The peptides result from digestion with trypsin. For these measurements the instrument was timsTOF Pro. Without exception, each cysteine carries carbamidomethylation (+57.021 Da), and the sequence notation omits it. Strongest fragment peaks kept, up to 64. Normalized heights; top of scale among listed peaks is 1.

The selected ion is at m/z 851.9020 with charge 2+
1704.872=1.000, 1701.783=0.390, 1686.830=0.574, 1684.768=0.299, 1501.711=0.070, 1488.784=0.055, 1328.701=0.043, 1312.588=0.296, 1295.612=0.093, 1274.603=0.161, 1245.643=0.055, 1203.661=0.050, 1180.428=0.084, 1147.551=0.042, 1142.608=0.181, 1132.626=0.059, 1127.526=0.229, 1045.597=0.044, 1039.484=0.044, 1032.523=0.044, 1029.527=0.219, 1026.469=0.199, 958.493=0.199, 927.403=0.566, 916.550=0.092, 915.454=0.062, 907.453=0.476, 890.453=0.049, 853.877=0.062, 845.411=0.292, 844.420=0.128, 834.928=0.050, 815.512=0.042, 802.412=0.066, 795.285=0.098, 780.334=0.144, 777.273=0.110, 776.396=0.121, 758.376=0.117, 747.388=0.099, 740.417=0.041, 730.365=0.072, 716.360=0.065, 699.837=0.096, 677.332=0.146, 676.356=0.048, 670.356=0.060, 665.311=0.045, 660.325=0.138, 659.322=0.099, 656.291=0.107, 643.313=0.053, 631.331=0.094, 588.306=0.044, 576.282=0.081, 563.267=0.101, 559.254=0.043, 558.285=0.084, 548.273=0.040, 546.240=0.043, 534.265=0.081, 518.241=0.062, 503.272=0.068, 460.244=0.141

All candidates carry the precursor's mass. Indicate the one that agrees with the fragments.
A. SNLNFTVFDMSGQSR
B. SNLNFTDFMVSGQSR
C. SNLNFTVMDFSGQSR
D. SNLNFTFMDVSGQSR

SNLNFTVFDMSGQSR, candidate A. Compare the matched b and y ions: 11 for A, 7 for B, 9 for C and 7 for D.

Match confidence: very strong, 99%
Peak assignments:
y(5) 534.265
b(5)-NH3 559.254
b(5) 576.282
b(6)-H2O 659.322
y(6) 665.311
b(6) 677.332
b(7)-H2O 758.376
b(7) 776.396
y(7) 780.334
y(8) 927.403
y(9) 1026.469
y(10) 1127.526
y(11) 1274.603
y(13) 1501.711